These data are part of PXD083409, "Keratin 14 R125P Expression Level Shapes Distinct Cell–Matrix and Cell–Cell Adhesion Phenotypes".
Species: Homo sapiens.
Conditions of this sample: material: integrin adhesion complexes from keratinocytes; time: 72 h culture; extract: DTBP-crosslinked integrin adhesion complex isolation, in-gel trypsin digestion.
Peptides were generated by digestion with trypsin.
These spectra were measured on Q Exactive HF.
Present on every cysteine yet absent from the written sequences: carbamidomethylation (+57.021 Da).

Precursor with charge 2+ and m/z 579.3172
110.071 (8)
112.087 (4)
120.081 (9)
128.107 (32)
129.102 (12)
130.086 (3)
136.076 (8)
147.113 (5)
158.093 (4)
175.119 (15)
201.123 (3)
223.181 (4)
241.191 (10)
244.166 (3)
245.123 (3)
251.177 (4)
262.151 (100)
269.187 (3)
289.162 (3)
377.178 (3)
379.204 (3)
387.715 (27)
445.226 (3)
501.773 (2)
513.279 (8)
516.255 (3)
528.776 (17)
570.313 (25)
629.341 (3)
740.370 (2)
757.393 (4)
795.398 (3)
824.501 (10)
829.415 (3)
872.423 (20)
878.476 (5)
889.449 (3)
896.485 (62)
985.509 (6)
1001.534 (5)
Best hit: (ac)-LLDQLRDSR
Chance of being right: 90%
Close rivals: none found
Chemical formula: C48H84N16O17 | Mass error: -0.2 ppm | Share of listed intensity explained: 78% | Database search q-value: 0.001 | Organism: Homo sapiens | Neutral mass: 1156.620 Da | Stretches of unproven order: Q4-R6
Ion assignments: 112.087: imm R-NH3; 128.107: a(1)+; 158.093: y(1)-NH3+; 175.119: y(1)+; 241.191: a(2)+; 245.123: y(2)-NH3+; 251.177: b(2)-H2O+; 262.151: y(2)+; 269.187: b(2)+; 377.178: y(3)+; 379.204: y(6)-NH3++; 387.715: y(6)++; 445.226: y(7)++; 501.773: y(8)++; 513.279: int. DQLR; 516.255: y(4)-NH3+; 570.313: parent-H2O++; 629.341: y(5)-NH3+; 757.393: y(6)-NH3+; 872.423: y(7)-NH3+; 878.476: b(7)-H2O+; 889.449: y(7)+; 896.485: b(7)+; 985.509: y(8)-NH3+